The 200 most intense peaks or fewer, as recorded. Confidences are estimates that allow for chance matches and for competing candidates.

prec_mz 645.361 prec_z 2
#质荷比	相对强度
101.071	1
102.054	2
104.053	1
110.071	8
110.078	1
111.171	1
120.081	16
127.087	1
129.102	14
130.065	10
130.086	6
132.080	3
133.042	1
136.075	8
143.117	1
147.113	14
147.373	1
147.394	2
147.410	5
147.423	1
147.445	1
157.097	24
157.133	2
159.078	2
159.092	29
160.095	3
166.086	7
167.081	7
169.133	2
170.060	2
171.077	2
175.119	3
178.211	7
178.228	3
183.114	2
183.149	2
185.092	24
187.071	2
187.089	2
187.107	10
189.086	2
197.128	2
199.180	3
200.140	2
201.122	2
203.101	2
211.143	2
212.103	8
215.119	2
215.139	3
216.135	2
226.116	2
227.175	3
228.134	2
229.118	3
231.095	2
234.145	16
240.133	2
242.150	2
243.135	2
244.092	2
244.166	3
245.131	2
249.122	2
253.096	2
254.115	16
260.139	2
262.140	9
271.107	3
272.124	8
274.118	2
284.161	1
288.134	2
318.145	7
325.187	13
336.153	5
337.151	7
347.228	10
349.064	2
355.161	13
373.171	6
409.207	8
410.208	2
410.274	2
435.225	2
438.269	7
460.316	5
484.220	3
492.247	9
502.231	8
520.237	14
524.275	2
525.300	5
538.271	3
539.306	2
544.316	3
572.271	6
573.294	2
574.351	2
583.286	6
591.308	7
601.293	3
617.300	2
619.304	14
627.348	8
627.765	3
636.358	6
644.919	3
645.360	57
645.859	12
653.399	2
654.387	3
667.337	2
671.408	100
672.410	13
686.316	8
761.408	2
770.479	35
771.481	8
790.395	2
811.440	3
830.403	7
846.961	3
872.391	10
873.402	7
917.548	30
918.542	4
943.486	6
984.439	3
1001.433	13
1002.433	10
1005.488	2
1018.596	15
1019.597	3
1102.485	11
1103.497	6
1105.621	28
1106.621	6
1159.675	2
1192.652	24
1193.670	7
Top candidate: PSSTFVPNILSK
Certainty: secure, 99%
Runners-up: none in contention
Share of listed intensity explained: 68%; Backbone bonds with an ion: 11 of 11; Neutral mass: 1288.707 Da; Specificity: one end was not made by the enzyme
Fragment matches:
- 120.081: imm(F)
- 129.102: y1-H2O
- 130.086: y1-NH3
- 147.113: y1
- 157.097: a2
- 167.081: b2-H2O
- 169.133: int VP-CO
- 171.077: int ST-H2O
- 183.114: int LS-H2O
- 185.092: b2
- 189.086: int ST
- 197.128: int VP
- 199.180: int IL-CO
- 200.140: int NI-CO
- 201.122: int LS
- 212.103: int PN
- 216.135: y2-H2O
- 227.175: int IL
- 228.134: int NI
- 234.145: y2
- 249.122: int TF
- 254.115: b3-H2O
- 272.124: b3
- 318.145: int STF-H2O
- 325.187: int PNI
- 336.153: int STF
- 347.228: y3
- 355.161: b4-H2O
- 373.171: b4
- 435.225: int STFV
- 438.269: int PNIL
- 460.316: y4
- 492.247: a5
- 502.231: b5-H2O
- 520.237: b5
- 525.300: int PNILS
- 544.316: y10-H2O^2
- 574.351: y5
- 591.308: a6
- 601.293: b6-H2O
- 619.304: b6
- 636.358: prec-H2O^2
- 645.360: prec^2
- 645.859: prec^2 isotope
- 653.399: y6-H2O
- 654.387: y6-NH3
- 671.408: y6
- 672.410: y6 isotope
- 770.479: y7
- 771.481: y7 isotope
- 830.403: b8
- 917.548: y8
- 918.542: y8 isotope
- 943.486: b9
- 1018.596: y9
- 1019.597: y9 isotope
- 1105.621: y10
- 1106.621: y10 isotope
- 1192.652: y11
- 1193.670: y11 isotope

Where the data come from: Which instrument and fragmentation? Orbitrap Fusion ETD and HCD. The peptides are synthetic standards.